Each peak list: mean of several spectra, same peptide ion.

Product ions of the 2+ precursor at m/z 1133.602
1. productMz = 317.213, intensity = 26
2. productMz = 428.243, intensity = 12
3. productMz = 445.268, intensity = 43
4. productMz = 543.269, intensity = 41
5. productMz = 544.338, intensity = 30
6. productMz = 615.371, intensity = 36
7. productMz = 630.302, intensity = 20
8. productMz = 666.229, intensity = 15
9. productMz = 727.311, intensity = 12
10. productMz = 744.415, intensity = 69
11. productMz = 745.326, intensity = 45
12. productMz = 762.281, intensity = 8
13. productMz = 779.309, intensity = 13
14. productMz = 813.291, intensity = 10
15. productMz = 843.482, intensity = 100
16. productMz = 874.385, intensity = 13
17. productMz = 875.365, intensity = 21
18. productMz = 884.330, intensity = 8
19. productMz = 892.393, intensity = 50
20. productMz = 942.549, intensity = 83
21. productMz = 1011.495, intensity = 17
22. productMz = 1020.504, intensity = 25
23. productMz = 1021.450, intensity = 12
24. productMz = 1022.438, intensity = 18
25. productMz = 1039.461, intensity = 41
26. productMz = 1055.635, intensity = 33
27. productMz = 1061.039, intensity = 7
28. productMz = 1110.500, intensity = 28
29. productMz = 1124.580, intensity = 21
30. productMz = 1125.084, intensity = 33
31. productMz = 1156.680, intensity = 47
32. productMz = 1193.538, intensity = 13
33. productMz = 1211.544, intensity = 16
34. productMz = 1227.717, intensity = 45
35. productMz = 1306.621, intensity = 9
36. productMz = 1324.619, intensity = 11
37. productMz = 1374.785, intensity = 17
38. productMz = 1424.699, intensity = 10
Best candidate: LINSDSDFFATLVVEAVQAVK (0.99)
Mods: none | Theoretical neutral mass: 2265.1893 Da | Share of listed intensity explained: 93% | Residues the ladder does not order: N3-S4, A19-K21
Interpreted peaks:
317.213 y3
428.243 b4
445.268 y4
543.269 b5
544.338 y5
615.371 y6
630.302 b6
727.311 b7-H2O
744.415 y7
745.326 b7
843.482 y8
874.385 b8-H2O
875.365 b8-NH3
892.393 b8
942.549 y9
1011.495 y19-H2O++
1020.504 y19++
1021.450 b9-H2O
1022.438 b9-NH3
1039.461 b9
1055.635 y10
1110.500 b10
1124.580 precursor-H2O++
1125.084 precursor-NH3++
1156.680 y11
1193.538 b11-H2O
1211.544 b11
1227.717 y12
1306.621 b12-H2O
1324.619 b12
1374.785 y13

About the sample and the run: The biological material was derived from Zea mays. The data were collected using CID fragmentation.